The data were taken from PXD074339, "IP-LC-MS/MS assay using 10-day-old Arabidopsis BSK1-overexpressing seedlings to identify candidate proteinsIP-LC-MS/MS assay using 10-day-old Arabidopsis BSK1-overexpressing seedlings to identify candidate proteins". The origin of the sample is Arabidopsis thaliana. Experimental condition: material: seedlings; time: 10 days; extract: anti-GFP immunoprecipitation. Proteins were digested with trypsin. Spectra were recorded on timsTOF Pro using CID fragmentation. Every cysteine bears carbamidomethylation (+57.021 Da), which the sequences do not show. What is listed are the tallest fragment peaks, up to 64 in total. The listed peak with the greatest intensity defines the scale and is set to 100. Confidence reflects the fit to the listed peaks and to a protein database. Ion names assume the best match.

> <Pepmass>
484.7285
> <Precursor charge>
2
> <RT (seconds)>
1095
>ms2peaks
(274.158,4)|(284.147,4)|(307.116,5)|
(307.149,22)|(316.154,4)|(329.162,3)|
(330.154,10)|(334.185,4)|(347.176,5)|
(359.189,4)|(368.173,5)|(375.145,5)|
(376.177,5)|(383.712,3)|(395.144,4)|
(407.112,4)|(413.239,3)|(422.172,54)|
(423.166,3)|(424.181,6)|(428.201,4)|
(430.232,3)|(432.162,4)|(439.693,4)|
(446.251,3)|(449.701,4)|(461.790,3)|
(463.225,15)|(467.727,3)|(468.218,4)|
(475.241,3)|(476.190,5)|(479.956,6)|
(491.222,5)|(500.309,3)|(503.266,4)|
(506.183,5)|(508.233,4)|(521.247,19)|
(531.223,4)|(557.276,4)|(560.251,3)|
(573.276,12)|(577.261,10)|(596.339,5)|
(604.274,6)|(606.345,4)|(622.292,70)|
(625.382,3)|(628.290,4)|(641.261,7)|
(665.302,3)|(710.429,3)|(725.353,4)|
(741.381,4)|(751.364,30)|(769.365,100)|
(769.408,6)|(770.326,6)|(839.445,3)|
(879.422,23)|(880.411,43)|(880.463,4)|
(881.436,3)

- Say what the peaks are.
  [(769.365, "y6"), (622.292, "y5"), (422.172, "y3"), (879.422, "y7-H2O"), (307.149, "y2"), (521.247, "y4"), (463.225, "int. FTVD"), (330.154, "b3-NH3"), (476.190, "int. TVDC"), (347.176, "b3"), (376.177, "y6-H2O 2+"), (316.154, "int. TVD"), (329.162, "b3-H2O")]

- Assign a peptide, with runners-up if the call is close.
  AQFTVDCK
Confidence: confident, 99%

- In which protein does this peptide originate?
  Trigger factor-like protein TIG, Chloroplastic (TIG, Q8S9L5), residues 348 to 355; the same sequence is also encoded elsewhere (other genes: 1).

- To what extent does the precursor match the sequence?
  The expected m/z is 484.7289, making the error -0.9 ppm.